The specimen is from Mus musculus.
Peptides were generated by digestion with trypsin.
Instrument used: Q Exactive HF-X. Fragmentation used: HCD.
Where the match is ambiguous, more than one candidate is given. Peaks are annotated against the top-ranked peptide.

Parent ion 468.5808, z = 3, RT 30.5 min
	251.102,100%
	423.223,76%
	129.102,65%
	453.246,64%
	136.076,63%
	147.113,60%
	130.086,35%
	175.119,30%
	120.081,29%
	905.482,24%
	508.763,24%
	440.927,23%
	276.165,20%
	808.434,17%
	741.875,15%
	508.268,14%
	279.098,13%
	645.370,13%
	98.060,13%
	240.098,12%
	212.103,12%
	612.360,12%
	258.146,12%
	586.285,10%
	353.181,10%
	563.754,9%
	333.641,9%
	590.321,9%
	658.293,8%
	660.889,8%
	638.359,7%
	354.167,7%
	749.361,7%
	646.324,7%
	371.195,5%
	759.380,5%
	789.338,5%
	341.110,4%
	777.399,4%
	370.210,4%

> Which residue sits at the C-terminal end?
Lysine, written K.

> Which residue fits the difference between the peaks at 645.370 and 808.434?
Delta = 163.064; match: tyrosine (Y) (residue mass 163.063).

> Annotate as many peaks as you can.
129.102 -> y1-H2O, 130.086 -> y1-NH3, 136.076 -> imm Y, 147.113 -> y1, 240.098 -> b2-H2O, 251.102 -> int YD-CO, 279.098 -> int YD, 353.181 -> b3-H2O, 354.167 -> b3-NH3, 371.195 -> b3, 453.246 -> y7^2+, 508.268 -> y8-H2O^2+, 508.763 -> y8-NH3^2+, 645.370 -> y5, 759.380 -> b6, 808.434 -> y6, 905.482 -> y7

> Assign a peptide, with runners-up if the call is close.
* QELQPYDRNLK (99%)

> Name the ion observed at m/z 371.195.
The annotation at m/z 371.195 is b3, which stands for the first 3 residues (QEL), charge 1+.